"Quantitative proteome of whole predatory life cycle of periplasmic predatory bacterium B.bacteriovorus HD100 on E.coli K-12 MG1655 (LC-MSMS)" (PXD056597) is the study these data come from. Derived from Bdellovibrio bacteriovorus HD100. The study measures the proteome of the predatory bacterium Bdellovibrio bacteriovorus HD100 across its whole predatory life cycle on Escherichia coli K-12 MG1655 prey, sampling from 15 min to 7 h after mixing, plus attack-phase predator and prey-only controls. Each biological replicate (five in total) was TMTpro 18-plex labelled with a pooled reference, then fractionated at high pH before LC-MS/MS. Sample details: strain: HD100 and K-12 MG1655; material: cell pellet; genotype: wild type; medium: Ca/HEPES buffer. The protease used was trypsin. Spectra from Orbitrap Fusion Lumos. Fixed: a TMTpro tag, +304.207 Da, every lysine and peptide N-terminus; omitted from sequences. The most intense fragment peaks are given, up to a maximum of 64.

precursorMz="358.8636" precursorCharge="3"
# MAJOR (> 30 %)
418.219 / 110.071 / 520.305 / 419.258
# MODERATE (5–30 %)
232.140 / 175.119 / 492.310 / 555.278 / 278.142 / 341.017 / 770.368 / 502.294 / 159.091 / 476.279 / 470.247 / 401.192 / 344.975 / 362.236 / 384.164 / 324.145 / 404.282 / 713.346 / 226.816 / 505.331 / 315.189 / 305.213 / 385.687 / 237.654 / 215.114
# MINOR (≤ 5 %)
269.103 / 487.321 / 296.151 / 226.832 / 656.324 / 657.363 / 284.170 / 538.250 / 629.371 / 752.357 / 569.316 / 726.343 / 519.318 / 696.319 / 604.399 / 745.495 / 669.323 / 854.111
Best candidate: GGTHWGR (99%)
PTMs: only the fixed ones; Theoretical neutral mass: 1073.5691 Da; Precursor mass error: -0.1 ppm; Explained intensity: 75%
Matched peaks: y3 (418.219), imm. H (110.071), b3 (520.305), b2 (419.258), y2 (232.140), y1 (175.119), a3 (492.310), y4 (555.278), y4²⁺ (278.142), b3-H2O (502.294), imm. W (159.091), y3-NH3 (401.192), b1 (362.236), int. HW (324.145), y6 (713.346), intact tag (305.213), y2-NH3 (215.114), int. HW-CO (296.151), y5 (656.324), b4 (657.363), y4-NH3 (538.250), a4 (629.371), y6-NH3 (696.319)